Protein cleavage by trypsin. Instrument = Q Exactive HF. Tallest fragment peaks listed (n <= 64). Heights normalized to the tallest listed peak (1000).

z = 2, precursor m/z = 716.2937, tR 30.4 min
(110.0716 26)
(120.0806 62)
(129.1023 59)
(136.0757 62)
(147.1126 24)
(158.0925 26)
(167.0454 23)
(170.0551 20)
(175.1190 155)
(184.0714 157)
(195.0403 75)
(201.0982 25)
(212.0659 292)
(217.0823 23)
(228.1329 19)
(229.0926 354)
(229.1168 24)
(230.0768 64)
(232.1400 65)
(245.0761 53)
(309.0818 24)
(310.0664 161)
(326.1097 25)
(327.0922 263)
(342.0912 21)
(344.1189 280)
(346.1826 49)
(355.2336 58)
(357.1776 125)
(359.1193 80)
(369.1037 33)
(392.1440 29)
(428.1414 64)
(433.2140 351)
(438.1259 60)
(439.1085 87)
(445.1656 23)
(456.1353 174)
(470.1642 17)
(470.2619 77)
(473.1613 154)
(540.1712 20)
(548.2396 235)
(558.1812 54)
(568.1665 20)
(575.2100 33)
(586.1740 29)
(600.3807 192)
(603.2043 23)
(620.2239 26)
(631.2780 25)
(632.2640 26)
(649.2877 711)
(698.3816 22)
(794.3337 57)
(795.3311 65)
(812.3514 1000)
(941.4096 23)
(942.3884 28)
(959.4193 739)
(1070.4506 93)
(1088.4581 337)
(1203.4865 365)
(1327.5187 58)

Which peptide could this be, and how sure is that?
NNDEFYTDSNGR (99%)

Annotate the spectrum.
imm. F at 120.0806 | imm. Y at 136.0757 | y_1-NH3 at 158.0925 | y_1 at 175.1190 | a_2 at 201.0982 | b_2-NH3 at 212.0659 | internal TD at 217.0823 | b_2 at 229.0926 | internal ND at 230.0768 | y_2 at 232.1400 | internal DE at 245.0761 | b_3-H2O at 326.1097 | b_3-NH3 at 327.0922 | b_3 at 344.1189 | y_3 at 346.1826 | internal NDE at 359.1193 | internal DEF at 392.1440 | y_4 at 433.2140 | a_4 at 445.1656 | b_4-NH3 at 456.1353 | b_4 at 473.1613 | y_5 at 548.2396 | b_5-NH3 at 603.2043 | b_5 at 620.2239 | y_6-H2O at 631.2780 | y_6-NH3 at 632.2640 | y_6 at 649.2877 | y_7-H2O at 794.3337 | y_7-NH3 at 795.3311 | y_7 at 812.3514 | y_8-H2O at 941.4096 | y_8-NH3 at 942.3884 | y_8 at 959.4193 | y_9-H2O at 1070.4506 | y_9 at 1088.4581 | y_10 at 1203.4865